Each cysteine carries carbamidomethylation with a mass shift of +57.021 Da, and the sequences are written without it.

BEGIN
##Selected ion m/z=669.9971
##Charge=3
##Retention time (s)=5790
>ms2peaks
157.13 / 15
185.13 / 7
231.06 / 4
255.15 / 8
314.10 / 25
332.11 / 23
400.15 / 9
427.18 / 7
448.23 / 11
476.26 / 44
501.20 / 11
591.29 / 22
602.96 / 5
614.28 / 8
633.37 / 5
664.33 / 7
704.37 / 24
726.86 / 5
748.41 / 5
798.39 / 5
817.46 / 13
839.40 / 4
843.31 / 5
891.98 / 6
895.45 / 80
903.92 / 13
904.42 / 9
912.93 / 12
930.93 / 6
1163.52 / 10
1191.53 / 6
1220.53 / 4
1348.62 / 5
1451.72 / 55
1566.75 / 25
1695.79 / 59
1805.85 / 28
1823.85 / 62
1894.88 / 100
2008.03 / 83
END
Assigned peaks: 476.26 -> y4, 591.29 -> y5, 704.37 -> y6, 817.46 -> y7, 1451.72 -> y12, 1566.75 -> y13, 1695.79 -> y14, 1823.85 -> y15, 1894.88 -> y16, 185.13 -> b2, 1191.53 -> b10, 255.15 -> y2-NH3, 839.40 -> y14-H2O^2, 1805.85 -> y15-H2O, 903.92 -> y15-NH3^2, 157.13 -> a2, 1163.52 -> a10
Rank 1: IAQEDCRNGFLLDGFPR (0.99)
Chemical formula: C87H134N26O27S; Calculated mass: 2006.9632 Da; Explained intensity: 59%; Backbone bonds with an ion: 9 of 16; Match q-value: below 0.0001; Observed mass: 2006.969 Da

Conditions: The sample was obtained from Salmonella enterica subsp. enterica serovar Typhimurium str. 14028S. Sample details: strain: 14028s (NCTC 12023); genotype: wild type; material: whole cell lysate; treatment: growth temperature 20 °C; medium: LB medium. Digestion was done with trypsin. Acquisition was done on Q Exactive.